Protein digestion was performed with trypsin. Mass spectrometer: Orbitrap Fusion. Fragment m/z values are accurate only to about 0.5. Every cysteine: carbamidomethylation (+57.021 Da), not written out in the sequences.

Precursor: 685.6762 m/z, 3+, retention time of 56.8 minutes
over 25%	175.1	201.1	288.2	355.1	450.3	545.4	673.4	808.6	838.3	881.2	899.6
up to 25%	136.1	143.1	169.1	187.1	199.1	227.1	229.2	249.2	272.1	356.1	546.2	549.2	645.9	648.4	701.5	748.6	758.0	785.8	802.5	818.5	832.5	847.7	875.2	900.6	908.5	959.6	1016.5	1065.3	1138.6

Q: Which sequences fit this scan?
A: AAELGVHETFTPEQAADLR (confidence 0.99)

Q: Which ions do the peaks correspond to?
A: 175.1 = y1+; 288.2 = y2+; 545.4 = y5+; 673.4 = y6+; 802.5 = y7+; 899.6 = y8+; 450.3 = y8++; 758.0 = y13++; 143.1 = b2+; 272.1 = b3+; 908.5 = b9+; 1138.6 = b11-H2O+; 546.2 = y5+ isotope; 900.6 = y8+ isotope

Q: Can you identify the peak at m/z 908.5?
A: At m/z 908.5 the ion is b9+, which denotes the first 9 residues (AAELGVHET), charge 1+.

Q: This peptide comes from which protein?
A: Zinc-type alcohol dehydrogenase (E subunit) AdhE (adhE1, I7F4P5), residues 231 to 249.

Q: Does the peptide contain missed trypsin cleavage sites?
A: The peptide contains none.

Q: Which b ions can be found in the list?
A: b2, b3 and b9.